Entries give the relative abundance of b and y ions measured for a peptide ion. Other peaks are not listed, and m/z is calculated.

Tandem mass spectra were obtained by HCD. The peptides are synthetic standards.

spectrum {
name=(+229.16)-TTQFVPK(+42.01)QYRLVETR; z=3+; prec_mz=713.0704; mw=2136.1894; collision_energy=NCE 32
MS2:
175.119 16 y1
276.167 100 y2
331.218 9 b1
405.209 2 y3
432.266 5 b2
504.278 1 y4
532.796 1 y8^2
560.324 19 b3
617.362 3 y5
666.375 8 y10^2
707.393 56 b4
715.909 4 y11^2
760.925 5 b10^2
789.444 6 y12^2
806.461 23 b5
817.467 2 b11^2
853.473 4 y13^2
867.001 7 b12^2
903.997 10 y14^2
931.522 75 b13^2
982.046 8 b14^2
}

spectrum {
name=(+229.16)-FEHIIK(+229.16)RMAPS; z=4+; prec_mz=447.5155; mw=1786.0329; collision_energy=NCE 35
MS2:
106.050 1 y1
203.103 35 y2
274.140 2 y3
322.174 35 b3^2
377.239 29 b1
378.716 8 b4^2
409.594 3 b6^3
427.927 8 y9^3
459.773 15 y6^2
461.627 14 b7^3
505.307 12 b8^3
506.281 97 b2
516.315 100 y7^2
528.986 18 b9^3
561.281 2 y5
572.857 87 y8^2
613.887 1 b6^2
641.387 9 y9^2
643.340 38 b3
705.908 2 y10^2
756.424 2 b4
}

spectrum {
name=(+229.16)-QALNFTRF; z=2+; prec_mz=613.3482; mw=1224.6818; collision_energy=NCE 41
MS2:
166.086 11 y1
322.187 6 y2
358.229 48 b1
423.235 11 y3
429.266 56 b2
530.809 7 b7^2
542.350 47 b3
570.303 7 y4
656.393 100 b4
684.346 11 y5
797.430 14 y6
803.461 25 b5
868.468 25 y7
904.509 17 b6
}

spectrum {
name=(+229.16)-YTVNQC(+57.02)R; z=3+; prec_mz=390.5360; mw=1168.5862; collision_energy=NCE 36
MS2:
175.119 75 y1
335.150 11 y2
463.208 26 y3
494.281 100 b2
577.251 98 y4
676.320 11 y5
}

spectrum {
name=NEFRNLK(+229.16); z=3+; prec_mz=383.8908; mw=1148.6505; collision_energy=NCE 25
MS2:
244.093 6 b2
245.184 4 y2^2
376.276 74 y1
380.256 25 y4^2
453.790 100 y5^2
489.360 5 y2
518.311 33 y6^2
603.403 4 y3
661.305 3 b5
}

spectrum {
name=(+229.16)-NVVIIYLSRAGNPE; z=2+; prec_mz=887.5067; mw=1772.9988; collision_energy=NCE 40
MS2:
148.060 2 y1
245.113 44 y2
344.213 100 b1
359.156 2 y3
443.282 77 b2
542.350 70 b3
643.316 5 y6
644.403 4 b9^2
655.434 48 b4
708.432 2 b11^2
730.348 6 y7
765.454 5 b12^2
768.518 32 b5
843.432 7 y8
931.581 13 b6
1006.495 14 y9
1044.666 4 b7
1119.579 17 y10
1131.698 2 b8
1232.663 18 y11
1331.732 15 y12
1430.800 6 y13
}

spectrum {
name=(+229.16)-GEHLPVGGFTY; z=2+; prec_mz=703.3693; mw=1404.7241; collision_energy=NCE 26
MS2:
182.081 2 y1
283.129 17 y2
382.219 9 b5^2
416.234 4 b2
430.197 1 y3
431.753 22 b6^2
460.264 10 b7^2
488.774 44 b8^2
544.240 5 y5
553.293 30 b3
562.309 57 b9^2
612.832 49 b10^2
643.309 1 y6
666.377 100 b4
740.361 44 y7
763.430 3 b5
853.445 5 y8
862.498 18 b6
919.520 6 b7
976.541 8 b8
1123.610 9 b9
}

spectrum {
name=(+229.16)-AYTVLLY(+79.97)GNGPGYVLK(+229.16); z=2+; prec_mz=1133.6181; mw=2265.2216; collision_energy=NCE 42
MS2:
301.207 78 b1
376.276 76 y1
464.271 64 b2
489.360 47 y2
565.318 100 b3
567.329 3 y9^2
588.428 20 y3
664.387 74 b4
751.492 7 y4
777.471 56 b5
808.513 3 y5
890.555 21 b6
905.566 13 y6
962.587 12 y7
1133.652 7 y9
1361.670 4 b10
}

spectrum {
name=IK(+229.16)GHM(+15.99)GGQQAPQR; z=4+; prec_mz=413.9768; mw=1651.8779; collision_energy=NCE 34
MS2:
175.119 19 y1
200.619 12 y3^2
236.178 2 b2^2
303.178 8 y2
333.218 6 b4^2
352.194 16 b8^3
400.230 100 y3
406.736 8 b5^2
435.247 4 b6^2
463.758 24 b7^2
471.267 18 y4
471.349 4 b2
527.787 38 b8^2
528.371 2 b3
591.816 18 b9^2
599.326 4 y5
665.430 7 b4
}

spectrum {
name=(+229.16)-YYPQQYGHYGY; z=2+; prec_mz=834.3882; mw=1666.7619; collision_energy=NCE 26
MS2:
182.081 1 y1
393.234 10 b1
402.166 4 y3
539.225 13 y4
556.297 27 b2
596.246 11 y5
633.809 100 b8^2
653.350 1 b3
715.341 51 b9^2
743.851 36 b10^2
759.310 8 y6
781.408 15 b4
887.368 2 y7
909.467 27 b5
1072.530 24 b6
1112.480 12 y9
1129.552 53 b7
1266.610 5 b8
1275.543 4 y10
}

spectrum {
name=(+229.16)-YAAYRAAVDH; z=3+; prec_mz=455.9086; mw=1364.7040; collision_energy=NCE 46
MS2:
156.077 100 y1
271.104 19 y2
370.172 2 y3
393.234 29 b1
427.740 18 b5^2
441.209 1 y4
463.258 7 b6^2
464.271 40 b2
498.777 4 b7^2
512.246 2 y5
535.308 38 b3
548.311 1 b8^2
698.371 8 b4
}